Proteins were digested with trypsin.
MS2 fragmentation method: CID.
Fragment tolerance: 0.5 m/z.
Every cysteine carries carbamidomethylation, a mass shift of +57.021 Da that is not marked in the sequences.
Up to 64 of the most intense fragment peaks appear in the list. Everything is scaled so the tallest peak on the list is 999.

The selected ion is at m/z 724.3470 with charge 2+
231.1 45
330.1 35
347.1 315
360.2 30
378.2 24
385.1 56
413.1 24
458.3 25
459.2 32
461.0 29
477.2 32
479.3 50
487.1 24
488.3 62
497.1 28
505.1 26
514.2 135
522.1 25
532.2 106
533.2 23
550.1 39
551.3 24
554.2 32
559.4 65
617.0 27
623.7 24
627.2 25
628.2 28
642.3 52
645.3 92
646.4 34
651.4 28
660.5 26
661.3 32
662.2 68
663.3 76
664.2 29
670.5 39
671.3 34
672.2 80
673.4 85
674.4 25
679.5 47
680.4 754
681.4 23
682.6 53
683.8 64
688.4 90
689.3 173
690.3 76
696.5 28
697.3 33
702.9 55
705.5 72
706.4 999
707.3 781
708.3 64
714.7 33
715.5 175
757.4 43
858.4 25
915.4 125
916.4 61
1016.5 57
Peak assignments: y12(2+) 458.3 | y5 488.3 | y8 673.4 | y8 M+1 674.4 | y17(2+) 689.3 | precursor-18(2+) 715.5 | b10-18 757.4 | y11 858.4 | y12 915.4 | y12 M+1 916.4 | y13 1016.5
Proposed peptides:
1. AGTTTTGGGAGGAAQGGR - 90%
Modified residues: none; Elemental formula: C55H94N22O24; Calculated monoisotopic mass: 1446.6811 Da; Intensity explained: 14%; Cleavages seen: 6 of 17; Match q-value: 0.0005; Precursor neutral mass: 1446.679 Da; Order not shown by the fragments: G2-T5, G8-A10, G11-A13, A14-R18